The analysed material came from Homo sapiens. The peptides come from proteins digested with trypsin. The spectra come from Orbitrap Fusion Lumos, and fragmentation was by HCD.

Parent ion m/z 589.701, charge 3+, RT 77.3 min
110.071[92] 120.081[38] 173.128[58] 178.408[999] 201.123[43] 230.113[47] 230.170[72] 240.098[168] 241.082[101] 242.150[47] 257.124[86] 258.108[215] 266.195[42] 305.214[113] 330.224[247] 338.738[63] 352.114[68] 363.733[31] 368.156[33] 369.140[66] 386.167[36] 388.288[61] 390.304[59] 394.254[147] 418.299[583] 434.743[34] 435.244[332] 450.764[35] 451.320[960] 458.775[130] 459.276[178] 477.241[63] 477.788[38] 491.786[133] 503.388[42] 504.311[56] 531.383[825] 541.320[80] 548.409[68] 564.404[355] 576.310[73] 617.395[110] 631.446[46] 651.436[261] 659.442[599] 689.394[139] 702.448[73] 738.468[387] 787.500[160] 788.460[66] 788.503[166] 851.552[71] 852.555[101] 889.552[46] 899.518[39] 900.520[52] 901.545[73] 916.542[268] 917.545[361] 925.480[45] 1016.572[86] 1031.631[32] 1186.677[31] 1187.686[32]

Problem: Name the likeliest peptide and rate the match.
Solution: [TMTpro]-LIQQELSSLK[TMTpro]
Confidence in the match: 99%
Could also be: none

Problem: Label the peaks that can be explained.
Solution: [(173.128, "internal LS-CO"), (201.123, "internal LS"), (230.113, "internal QE-CO"), (240.098, "internal QE-H2O"), (242.150, "internal IQ"), (257.124, "internal QQ"), (258.108, "internal QE"), (305.214, "whole tag"), (368.156, "internal QQE-H2O"), (386.167, "internal QQE"), (390.304, "a1"), (418.299, "b1"), (451.320, "y1"), (503.388, "a2"), (531.383, "b2"), (564.404, "y2"), (631.446, "a3"), (651.436, "y3"), (659.442, "b3"), (738.468, "y4"), (787.500, "b4"), (851.552, "y5"), (899.518, "b5-NH3"), (916.542, "b5")]

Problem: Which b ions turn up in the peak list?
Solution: b1, b2, b3, b4 and b5.

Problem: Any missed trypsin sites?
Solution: No, none.